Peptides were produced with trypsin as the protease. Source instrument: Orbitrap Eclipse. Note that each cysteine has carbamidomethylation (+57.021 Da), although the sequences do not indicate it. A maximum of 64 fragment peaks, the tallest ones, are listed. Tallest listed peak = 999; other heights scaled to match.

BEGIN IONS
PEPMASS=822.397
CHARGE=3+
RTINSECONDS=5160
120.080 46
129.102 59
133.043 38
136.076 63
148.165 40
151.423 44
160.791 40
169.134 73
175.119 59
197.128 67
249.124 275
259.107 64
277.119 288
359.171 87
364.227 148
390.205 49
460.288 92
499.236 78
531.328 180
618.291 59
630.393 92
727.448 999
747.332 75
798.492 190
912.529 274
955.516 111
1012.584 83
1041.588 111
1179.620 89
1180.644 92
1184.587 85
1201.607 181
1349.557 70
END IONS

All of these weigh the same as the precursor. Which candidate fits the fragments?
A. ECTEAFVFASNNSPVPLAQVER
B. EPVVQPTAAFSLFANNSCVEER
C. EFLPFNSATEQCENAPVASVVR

C
Matches (b and y ions) = 1 for A, 1 for B and 12 for C.

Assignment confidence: almost certain, 99%
Ions assigned: 120.080 = imm F | 133.043 = imm C(cam) | 169.134 = int PV-CO | 175.119 = y1 | 197.128 = int PV | 249.124 = a2 | 259.107 = b2-H2O | 277.119 = b2 | 359.171 = int PFN | 364.227 = y7++ | 390.205 = b3 | 460.288 = y4 | 531.328 = y5 | 618.291 = int PFNSAT | 630.393 = y6 | 727.448 = y7 | 798.492 = y8 | 912.529 = y9 | 1041.588 = y10 | 1184.587 = y11-NH3 | 1201.607 = y11